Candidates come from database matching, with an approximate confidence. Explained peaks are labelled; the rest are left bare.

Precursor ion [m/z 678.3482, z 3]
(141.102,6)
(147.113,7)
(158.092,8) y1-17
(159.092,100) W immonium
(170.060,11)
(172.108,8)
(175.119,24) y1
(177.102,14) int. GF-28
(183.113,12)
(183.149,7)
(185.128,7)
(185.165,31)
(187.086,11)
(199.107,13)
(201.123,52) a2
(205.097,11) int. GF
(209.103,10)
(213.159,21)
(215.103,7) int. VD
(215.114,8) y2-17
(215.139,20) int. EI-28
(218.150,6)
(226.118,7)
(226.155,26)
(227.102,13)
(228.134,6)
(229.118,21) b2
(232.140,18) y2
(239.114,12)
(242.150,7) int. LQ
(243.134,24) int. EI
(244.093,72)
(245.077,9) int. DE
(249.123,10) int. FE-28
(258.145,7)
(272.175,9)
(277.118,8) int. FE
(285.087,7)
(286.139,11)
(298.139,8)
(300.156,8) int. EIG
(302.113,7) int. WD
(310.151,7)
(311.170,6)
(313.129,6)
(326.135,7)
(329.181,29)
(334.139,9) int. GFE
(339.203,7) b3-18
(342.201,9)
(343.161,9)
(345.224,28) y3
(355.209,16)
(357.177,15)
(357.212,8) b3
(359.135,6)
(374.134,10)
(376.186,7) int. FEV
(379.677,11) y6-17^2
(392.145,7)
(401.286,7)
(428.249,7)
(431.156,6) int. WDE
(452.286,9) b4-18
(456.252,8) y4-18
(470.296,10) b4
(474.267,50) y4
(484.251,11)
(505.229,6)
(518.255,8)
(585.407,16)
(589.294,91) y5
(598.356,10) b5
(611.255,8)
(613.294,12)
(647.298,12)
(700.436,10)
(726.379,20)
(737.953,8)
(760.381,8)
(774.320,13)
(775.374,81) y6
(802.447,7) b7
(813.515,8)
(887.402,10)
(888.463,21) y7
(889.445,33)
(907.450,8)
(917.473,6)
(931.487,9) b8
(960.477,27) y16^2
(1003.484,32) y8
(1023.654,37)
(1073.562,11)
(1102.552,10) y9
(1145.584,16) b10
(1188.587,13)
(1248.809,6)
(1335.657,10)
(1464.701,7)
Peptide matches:
- LDKLQGFEVDLWDEIGR (0.99)
Modified residues: none; Molecular formula: C92H141N23O29; Matched intensity: 52%; Backbone bonds with an ion: 15 of 16; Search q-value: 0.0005; Protein match: Amino acid ABC transporter,substrate-binding protein (VSAL_I0008, B6EP45); Position in protein: 43-59; Protein's organism: Aliivibrio salmonicida; Precursor neutral mass: 2032.023 Da; Order not fixed by the main ion series: G6-F7
Likely also present: AGDIVIEFDLAYLEEHAK, 3+, precursor 678.35. Ions: y1 147.113, y2 218.150, b3 244.093, y3 355.209, b4 357.177, y4 484.251, y5 613.294, y6 726.379, y7 889.445, y9 1073.562, y10 1188.587, y11 1335.657, y12 1464.701

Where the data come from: organism=Aliivibrio salmonicida LFI1238. Digestion of the proteins employed trypsin. Instrument and fragmentation method: Q Exactive, HCD.